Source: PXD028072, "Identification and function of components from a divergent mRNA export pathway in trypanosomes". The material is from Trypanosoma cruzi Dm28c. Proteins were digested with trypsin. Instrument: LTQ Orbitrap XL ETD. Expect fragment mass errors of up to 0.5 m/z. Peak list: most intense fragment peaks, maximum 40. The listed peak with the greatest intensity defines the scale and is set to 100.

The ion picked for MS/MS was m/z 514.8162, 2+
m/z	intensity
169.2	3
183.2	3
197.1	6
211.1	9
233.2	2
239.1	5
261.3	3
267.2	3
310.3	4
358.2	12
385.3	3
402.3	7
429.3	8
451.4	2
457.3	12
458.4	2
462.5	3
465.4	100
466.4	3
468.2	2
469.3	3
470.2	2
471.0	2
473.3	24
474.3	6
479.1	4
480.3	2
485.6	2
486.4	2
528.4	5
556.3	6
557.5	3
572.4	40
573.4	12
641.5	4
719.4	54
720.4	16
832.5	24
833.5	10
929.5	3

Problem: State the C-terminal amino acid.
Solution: R (arginine).

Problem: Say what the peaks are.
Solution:
402.3	y3 +NLR
473.3	y4 +A
572.4	y5 +V
719.4	y6 +F
832.5	y7 +L
929.5	y8 +P
465.4	y8 2+
197.1	b2 +VP
310.3	b3 +L
457.3	b4 +F
556.3	b5 +V
385.3	y3-NH3
169.2	a2
429.3	a4
528.4	a5
458.4	b4 isotope
474.3	y4 isotope
573.4	y5 isotope
720.4	y6 isotope
833.5	y7 isotope

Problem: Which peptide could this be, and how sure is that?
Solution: VPLFVANLR (confidence 0.99)